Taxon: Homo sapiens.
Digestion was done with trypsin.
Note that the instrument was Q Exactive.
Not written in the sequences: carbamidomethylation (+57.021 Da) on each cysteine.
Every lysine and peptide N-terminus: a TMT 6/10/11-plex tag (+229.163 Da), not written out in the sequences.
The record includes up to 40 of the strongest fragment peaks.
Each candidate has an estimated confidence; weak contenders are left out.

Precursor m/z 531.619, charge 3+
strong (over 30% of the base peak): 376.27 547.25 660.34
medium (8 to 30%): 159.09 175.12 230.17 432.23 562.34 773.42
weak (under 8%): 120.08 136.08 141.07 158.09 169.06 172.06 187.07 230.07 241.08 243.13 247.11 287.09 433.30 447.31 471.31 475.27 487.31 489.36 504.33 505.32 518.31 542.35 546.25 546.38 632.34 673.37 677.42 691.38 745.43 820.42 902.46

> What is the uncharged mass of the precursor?
1591.835 Da, calculated as (m/z − 1.00728) × 3.

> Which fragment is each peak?
169.06: internal-EG-18
187.07: internal-EG
230.17: whole tag
243.13: internal-LE
376.27: y1
432.23: b2
487.31: y2-18
505.32: y2
547.25: b3
562.34: y3
632.34: a4
660.34: b4
673.37: y4-18
691.38: y4
745.43: a5
773.42: b5
820.42: y5
902.46: b6

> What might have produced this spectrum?
#1 SDDILEEGEK	confident

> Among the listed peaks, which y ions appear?
y1, y2, y3, y4 and y5.

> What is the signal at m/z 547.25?
Ion b3 is the peak at m/z 547.25: the first 3 residues (SDD), charge 1+.

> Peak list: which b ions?
b2, b3, b4, b5 and b6.